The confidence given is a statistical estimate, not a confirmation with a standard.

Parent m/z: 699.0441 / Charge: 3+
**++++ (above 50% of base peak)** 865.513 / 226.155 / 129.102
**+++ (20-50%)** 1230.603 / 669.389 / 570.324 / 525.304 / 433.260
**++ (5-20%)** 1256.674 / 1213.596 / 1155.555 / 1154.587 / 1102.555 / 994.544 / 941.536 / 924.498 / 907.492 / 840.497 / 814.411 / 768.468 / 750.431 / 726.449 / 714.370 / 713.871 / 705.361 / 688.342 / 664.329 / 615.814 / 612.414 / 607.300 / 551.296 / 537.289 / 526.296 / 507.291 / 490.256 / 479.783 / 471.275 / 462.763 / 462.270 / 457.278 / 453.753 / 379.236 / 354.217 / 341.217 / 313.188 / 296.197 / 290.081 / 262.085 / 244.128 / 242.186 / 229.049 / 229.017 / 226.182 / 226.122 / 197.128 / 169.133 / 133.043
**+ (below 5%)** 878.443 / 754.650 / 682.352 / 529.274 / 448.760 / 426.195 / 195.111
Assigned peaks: y(3) +PKP 341.217, y(5) +TQ 570.324, y(6) +V 669.389, y(7) +V 768.468, y(8) +P 865.513, y(8)++ 433.260, y(9) +E 994.544, y(10) +C[+57.0215] 1154.587, b(2) +KI 242.186, b(5) +KEL 612.414, b(6) +N 726.449, b(7) +N 840.497, b(8) +T 941.536, b(8)++ 471.275, b(9)++ +C[+57.0215] 551.296, b(10) +E 1230.603, b(10)++ 615.814, b(11)++ +P 664.329, b(12)++ +V 713.871, y(2)-H2O 226.155, b(8)-NH3 924.498, b(8)-H2O++ 462.270, b(8)-NH3++ 462.763, b(10)-NH3 1213.596, b(10)-NH3++ 607.300, b(12)-NH3++ 705.361, internal PV-CO 169.133, internal PV 197.128, internal TC[+57.0215] 262.085, internal C[+57.0215]E 290.081, internal PVV 296.197, internal PVVTQ 525.304, C(cam) immonium 133.043, b(12)++ M+1 714.370
Suggested sequence: KIKELNNTC[+57.0215]EPVVTQPKP 99%
PTMs: carbamidomethylation on C9
Elemental formula: C91H155N25O29S
Calculated mass: 2094.1143 Da
Error: -1.8 ppm
Share of listed intensity explained: 67%
Backbone bonds with an ion: 11 of 17
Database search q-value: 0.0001
Protein: Heat shock protein 105 kDa (HSPH1, Q92598)
Position in protein: 788-805
Taxon: Homo sapiens
Order not fixed by the main ion series: K1-I2, K3-L5, T14-Q15, P16-P18

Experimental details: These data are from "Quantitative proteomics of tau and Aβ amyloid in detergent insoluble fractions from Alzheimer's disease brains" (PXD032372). The sample is from Homo sapiens. Sample details: material: frontal cortex; clinical group: Alzheimer's disease. Peptides were produced with Lys-N as the protease. MS/MS on Orbitrap Eclipse, fragmentation by HCD.